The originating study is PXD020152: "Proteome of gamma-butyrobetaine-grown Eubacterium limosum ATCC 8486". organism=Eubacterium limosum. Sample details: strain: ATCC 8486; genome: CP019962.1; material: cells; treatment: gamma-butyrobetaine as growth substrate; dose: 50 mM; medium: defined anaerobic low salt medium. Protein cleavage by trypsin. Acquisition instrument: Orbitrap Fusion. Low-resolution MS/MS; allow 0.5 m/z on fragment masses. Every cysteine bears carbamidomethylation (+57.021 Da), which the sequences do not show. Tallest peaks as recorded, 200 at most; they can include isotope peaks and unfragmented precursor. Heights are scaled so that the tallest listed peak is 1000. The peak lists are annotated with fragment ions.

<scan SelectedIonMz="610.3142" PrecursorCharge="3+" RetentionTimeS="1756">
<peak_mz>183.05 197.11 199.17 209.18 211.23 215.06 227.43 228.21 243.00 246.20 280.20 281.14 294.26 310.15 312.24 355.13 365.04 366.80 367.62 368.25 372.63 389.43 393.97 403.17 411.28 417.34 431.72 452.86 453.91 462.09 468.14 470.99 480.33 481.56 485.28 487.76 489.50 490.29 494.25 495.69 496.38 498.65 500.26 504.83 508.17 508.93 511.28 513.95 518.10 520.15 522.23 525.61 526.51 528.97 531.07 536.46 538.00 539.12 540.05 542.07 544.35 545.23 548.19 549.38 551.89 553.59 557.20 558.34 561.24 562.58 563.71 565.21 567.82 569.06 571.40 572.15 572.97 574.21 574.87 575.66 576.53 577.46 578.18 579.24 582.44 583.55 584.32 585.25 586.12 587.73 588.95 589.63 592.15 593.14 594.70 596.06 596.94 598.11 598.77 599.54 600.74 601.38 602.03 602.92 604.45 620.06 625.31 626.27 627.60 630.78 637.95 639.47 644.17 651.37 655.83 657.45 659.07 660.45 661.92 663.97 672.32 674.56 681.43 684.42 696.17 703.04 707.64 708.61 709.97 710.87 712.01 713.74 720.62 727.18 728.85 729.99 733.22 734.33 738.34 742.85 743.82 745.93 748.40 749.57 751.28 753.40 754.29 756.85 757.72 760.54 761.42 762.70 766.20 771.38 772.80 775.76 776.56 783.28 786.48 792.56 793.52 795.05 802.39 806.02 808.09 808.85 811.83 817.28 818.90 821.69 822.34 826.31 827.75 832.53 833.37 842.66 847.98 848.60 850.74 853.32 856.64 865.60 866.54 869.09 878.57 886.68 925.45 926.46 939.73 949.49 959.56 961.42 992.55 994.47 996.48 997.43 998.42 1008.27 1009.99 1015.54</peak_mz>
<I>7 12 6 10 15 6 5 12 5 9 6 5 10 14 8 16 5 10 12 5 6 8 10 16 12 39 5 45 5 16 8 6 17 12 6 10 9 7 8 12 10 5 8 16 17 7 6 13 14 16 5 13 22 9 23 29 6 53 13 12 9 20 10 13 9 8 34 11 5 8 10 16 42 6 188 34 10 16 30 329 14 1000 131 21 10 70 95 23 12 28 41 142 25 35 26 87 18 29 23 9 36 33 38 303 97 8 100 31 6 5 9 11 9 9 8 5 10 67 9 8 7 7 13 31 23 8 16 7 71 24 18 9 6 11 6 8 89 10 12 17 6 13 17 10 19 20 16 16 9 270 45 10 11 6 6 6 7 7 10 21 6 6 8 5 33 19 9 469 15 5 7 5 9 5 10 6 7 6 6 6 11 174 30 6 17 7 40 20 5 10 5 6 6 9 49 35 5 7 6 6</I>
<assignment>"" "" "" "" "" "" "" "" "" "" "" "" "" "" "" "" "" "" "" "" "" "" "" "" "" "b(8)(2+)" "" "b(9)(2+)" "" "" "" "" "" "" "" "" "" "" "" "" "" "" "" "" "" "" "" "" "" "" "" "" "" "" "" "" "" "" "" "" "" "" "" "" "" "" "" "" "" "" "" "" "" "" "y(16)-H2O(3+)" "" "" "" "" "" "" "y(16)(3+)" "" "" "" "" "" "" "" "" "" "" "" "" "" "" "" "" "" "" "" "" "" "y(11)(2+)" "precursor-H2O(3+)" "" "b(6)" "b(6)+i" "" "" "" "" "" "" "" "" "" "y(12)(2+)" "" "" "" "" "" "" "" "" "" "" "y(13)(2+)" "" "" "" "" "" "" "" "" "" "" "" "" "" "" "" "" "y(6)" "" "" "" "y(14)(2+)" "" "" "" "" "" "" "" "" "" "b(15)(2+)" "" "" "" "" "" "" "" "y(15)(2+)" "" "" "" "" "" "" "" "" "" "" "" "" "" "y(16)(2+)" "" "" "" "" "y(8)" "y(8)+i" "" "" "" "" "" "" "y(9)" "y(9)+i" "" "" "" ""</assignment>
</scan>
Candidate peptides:
1) VPLTVDAHAGDSWYAVK 99%
Molecular formula: C84H125N21O25
Error: +2.9 ppm
Matched intensity: 49%
Bond coverage: 10 of 16
Protein match: DNA polymerase I (polA, A0ABT5UP84)
Residues whose order the peaks leave open: A7-H8, G10-D11, S12-A15, V16-K17